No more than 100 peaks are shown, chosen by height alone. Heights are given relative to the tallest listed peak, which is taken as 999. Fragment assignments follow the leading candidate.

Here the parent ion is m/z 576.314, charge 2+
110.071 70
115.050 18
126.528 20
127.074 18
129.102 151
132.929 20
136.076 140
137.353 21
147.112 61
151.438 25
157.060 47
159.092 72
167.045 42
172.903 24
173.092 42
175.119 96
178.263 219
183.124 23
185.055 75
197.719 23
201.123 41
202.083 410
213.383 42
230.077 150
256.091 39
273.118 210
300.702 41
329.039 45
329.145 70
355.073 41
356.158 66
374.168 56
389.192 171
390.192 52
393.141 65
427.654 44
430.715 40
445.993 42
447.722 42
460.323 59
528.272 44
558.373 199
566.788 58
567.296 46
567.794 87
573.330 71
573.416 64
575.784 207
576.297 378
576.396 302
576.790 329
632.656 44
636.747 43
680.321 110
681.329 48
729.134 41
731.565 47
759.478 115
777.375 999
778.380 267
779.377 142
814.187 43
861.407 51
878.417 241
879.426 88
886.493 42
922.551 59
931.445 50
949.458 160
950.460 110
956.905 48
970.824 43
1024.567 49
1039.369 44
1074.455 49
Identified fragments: 147.11 y1; 460.32 y4; 573.42 y5; 759.48 y6; 922.55 y7; 230.08 b2; 393.14 b3; 129.10 y1-H2O; 202.08 a2; 567.79 precursor-NH3++; 136.08 imm. Y; 159.09 imm. W
Sequences that fit: {"DNYWLGKKK": 0.99}
Modified residues: none
Monoisotopic mass: 1150.6135 Da
Protein's organism: Homo sapiens
Stretches of unproven order: D1-N2, G6-K8

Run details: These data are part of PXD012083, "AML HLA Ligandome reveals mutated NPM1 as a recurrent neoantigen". Source organism: Homo sapiens. Cell lysis, HLA class I capture with W6/32 or HLA-DR capture with L243 on Protein A Sepharose, acetic acid elution, MWCO filtration, C18 StageTip desalting; nanoLC-MS/MS on in-house C18 columns, Orbitrap Elite (patients) or Fusion Lumos (cell lines). Recorded for this sample: clinical group: acute myeloid leukemia; extract: HLA-bound peptides (immunoprecipitation). No protease was added before measurement. Acquired with HCD fragmentation.